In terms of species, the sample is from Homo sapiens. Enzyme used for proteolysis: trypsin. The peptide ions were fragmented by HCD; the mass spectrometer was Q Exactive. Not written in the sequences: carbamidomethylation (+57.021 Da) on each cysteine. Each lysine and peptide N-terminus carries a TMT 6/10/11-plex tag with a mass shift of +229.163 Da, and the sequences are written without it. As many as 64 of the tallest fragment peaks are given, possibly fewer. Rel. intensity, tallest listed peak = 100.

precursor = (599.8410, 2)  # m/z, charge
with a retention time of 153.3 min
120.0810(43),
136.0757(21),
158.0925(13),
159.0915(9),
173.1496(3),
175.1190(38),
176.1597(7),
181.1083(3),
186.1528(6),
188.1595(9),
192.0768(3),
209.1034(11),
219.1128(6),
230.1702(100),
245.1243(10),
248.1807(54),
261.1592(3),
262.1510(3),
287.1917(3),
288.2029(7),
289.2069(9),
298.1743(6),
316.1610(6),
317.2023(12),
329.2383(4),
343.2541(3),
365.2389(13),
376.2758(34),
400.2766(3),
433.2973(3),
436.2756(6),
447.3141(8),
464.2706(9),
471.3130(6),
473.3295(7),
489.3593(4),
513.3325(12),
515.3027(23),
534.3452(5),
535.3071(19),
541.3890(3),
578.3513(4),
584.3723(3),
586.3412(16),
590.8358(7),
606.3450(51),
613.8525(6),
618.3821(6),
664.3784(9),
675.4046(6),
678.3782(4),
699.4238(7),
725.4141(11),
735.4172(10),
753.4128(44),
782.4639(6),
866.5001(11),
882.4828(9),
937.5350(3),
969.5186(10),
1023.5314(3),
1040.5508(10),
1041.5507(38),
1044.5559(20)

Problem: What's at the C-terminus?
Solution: R = arginine.

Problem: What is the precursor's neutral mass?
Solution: The calculation (m/z − 1.00728) × 2 returns 1197.667 Da.

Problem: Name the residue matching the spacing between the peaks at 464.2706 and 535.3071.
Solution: The spacing comes out at 71.0365. That corresponds to alanine (A), residue mass 71.0371.

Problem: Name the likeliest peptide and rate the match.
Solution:
#1 SFAAFLASR, very strong

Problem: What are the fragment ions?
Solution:
imm(F)	120.0810
y1-NH3	158.0925
y1	175.1190
cleaved tag	230.1702
y2-NH3	245.1243
y2	262.1510
a1	289.2069
y3-NH3	316.1610
b1	317.2023
a2	436.2756
b2	464.2706
b3	535.3071
a4	578.3513
precursor-H2O^2	590.8358
b4	606.3450
y6	664.3784
a5	725.4141
y7	735.4172
b5	753.4128
b6	866.5001
y8	882.4828
b7	937.5350

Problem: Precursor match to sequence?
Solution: Taking 599.8427 as the calculated m/z, the error equals -2.9 ppm.

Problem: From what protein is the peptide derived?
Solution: Major facilitator superfamily domain-containing protein 10 (MFSD10, Q14728), residues 139 to 147.

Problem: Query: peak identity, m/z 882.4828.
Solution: mz=882.4828; ion=y8; description=the last 8 residues (FAAFLASR), charge 1+